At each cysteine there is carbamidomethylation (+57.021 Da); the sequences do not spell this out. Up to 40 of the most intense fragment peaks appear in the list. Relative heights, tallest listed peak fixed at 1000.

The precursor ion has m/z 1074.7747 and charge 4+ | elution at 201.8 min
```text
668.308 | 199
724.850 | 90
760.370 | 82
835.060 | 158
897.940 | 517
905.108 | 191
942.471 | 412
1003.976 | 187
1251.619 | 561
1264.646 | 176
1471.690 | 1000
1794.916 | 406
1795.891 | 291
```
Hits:
* AMTSDPENRVPHLAFQPDSLSAHPILPIEACESAYYLR	60%
Measured neutral mass: 4295.070 Da
Peaks accounted for: 1471.690 is y12 | 897.940 is b16^2 | 942.471 is b26^3 | 1794.916 is y15 | 668.308 is b12^2 | 1003.976 is b18^2 | 724.850 is b13^2 | 760.370 is b14^2

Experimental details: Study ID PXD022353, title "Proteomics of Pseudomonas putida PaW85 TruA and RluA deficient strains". The sample was taken from Pseudomonas putida KT2440. Proteins were subjected to digestion with trypsin. Measurements were performed with LTQ Orbitrap XL as the instrument.